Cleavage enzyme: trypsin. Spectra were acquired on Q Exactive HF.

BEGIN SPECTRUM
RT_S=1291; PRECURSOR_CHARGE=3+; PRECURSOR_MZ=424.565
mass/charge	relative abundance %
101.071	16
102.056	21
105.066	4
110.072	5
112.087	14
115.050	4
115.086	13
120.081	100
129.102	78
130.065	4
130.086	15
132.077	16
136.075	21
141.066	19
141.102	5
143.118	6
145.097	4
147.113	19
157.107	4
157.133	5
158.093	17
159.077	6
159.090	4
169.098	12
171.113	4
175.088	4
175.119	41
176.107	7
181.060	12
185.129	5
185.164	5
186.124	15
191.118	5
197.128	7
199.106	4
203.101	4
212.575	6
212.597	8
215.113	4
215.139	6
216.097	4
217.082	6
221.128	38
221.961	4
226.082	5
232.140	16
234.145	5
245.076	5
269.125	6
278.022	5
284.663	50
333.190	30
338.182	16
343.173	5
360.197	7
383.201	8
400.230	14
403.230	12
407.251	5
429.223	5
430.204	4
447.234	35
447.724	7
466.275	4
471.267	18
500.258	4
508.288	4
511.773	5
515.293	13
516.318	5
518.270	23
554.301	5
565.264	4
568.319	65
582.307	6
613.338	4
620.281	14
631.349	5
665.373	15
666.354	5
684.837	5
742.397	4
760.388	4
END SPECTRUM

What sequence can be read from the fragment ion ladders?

In neutral form, the 3+ precursor at m/z 424.565 has a mass of 1270.673 Da.

y series (read from the C-terminus; start 19.018, water plus a proton):
y1 175.119: +156.101 = R
y2 232.140: +57.021 = G
y3 360.197: +128.057 = Q
y4 447.234: +87.037 = S
y5 518.270: +71.036 = A
y6 631.349: +113.079 = L/I
y7 760.388: +129.039 = E
Subtract the last y ion from the whole peptide (MH+): 511.29 = an unresolved gap

These steps get as far as {511.29}ELASQGR, leaving the gaps open. Leu and Ile weigh the same, so both are written L.

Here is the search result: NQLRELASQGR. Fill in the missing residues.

511.29: NQLR, 511.287 by calculation
Whole peptide: calculated 1270.674 Da, measured 1270.673.

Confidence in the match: 0.99
Peaks accounted for: 175.119 [y1]; 447.234 [y4]; 518.270 [y5]; 102.056 [imm E]; 158.093 [y1-NH3]; 232.140 [y2]; 338.182 [b3-H2O]; 101.071 [imm Q]; 112.087 [imm R-NH3]; 515.293 [y9(2+)]; 360.197 [y3]; 511.773 [b9-H2O(2+)]; 631.349 [y6]; 226.082 [b2-NH3]; 429.223 [y4-H2O]; 343.173 [y3-NH3]; 215.113 [a2]; 760.388 [y7]; 157.107 [y1-H2O]; 613.338 [y6-H2O]; 430.204 [y4-NH3]; 500.258 [y5-H2O]; 742.397 [y7-H2O]